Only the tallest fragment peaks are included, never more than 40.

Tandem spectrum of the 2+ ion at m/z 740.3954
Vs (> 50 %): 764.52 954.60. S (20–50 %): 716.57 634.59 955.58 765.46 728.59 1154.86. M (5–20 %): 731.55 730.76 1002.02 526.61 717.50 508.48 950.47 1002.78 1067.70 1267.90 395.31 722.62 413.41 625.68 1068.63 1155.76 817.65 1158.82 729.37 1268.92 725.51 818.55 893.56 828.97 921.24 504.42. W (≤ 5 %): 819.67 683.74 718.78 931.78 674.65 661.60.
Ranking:
1. VILSLW(kyn)PETDFR 0.90
Modifications: oxidation to kynurenine on W6 | Elemental formula: C69H106N16O20 | Monoisotopic mass: 1478.7769 Da | Mass error: -0.5 ppm | Bonds covered: 6 of 11 | Observed mass: 1478.776 Da | Residues whose order the peaks leave open: V1-I2, P7-D10, F11-R12
Peak annotations: 395.31 b4-18, 413.41 b4, 508.48 b5-18, 526.61 b5, 634.59 y10^2+, 716.57 b6, 717.50 b6 isotope, 731.55 prec-18^2+, 764.52 y6, 765.46 y6 isotope, 954.60 y7, 955.58 y7 isotope, 1067.70 y8, 1068.63 y8 isotope, 1154.86 y9, 1155.76 y9 isotope, 1158.82 b10, 1267.90 y10, 1268.92 y10 isotope

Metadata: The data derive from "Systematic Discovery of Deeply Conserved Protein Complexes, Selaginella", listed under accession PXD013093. Sample species: Selaginella moellendorffii. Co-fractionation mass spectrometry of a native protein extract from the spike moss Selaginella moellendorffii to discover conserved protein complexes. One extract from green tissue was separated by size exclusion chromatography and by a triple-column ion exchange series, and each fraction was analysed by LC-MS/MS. Sample details: run type: fraction series; material: green tissue; extract: native protein extract, size exclusion chromatography; fraction: SEC fraction 06. The sample was digested using trypsin. Source instrument: Orbitrap Fusion Lumos. Fragments were measured at unit resolution, so match them within 0.5 m/z.